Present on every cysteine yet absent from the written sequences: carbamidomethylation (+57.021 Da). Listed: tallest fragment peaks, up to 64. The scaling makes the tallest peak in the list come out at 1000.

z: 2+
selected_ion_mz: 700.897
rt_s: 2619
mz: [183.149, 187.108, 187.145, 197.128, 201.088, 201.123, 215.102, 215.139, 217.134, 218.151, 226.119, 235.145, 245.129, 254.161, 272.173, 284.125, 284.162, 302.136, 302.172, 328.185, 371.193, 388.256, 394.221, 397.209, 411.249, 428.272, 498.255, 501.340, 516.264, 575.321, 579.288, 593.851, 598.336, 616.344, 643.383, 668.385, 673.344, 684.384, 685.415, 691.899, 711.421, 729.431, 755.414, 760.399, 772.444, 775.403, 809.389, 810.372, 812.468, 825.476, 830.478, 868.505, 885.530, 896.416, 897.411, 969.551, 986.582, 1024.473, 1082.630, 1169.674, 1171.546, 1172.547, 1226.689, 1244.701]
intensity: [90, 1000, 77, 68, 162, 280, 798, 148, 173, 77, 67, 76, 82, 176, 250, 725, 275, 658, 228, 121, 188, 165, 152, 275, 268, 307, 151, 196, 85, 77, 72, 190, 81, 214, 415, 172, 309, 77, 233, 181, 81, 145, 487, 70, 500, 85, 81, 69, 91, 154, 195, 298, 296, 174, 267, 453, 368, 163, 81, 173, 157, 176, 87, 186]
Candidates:
1. DVSLTLSSAVPRR 99%
Mods: none
Chemical formula: C59H105N19O20
Bonds covered: 9 of 12
Taxon: Leishmania mexicana
Residues whose order the peaks leave open: S8-V10, P11-R12
Labelled peaks: a2 187.108, int(LT-CO) 187.145, int(VP) 197.128, int(SL) 201.123, b2 215.102, int(LT) 215.139, int(PR) 254.161, b3-H2O 284.125, int(SLT-H2O) 284.162, b3 302.136, int(SLT) 302.172, b4-H2O 397.209, y3-NH3 411.249, y3 428.272, b5-H2O 498.255, b5 516.264, y11++ 593.851, y12++ 643.383, y6-NH3 668.385, y6 685.415, prec-H2O++ 691.899, y7-NH3 755.414, y7 772.444, y8-NH3 868.505, y8 885.530, y9-NH3 969.551, y9 986.582, y10-NH3 1082.630, y11-NH3 1169.674, b12 1226.689

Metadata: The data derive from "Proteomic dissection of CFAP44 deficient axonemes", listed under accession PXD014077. Derived from Leishmania mexicana MHOM/GT/2001/U1103. The sample: strain: MHOM/GT/2001/U1103 Cas9 T7; material: flagellar skeletons (axonemes) of promastigotes; genotype: parental (Cas9 T7); extract: detergent- and salt-insoluble flagellar skeleton fraction. Protease: trypsin. Instrument = Q Exactive; fragmentation = HCD.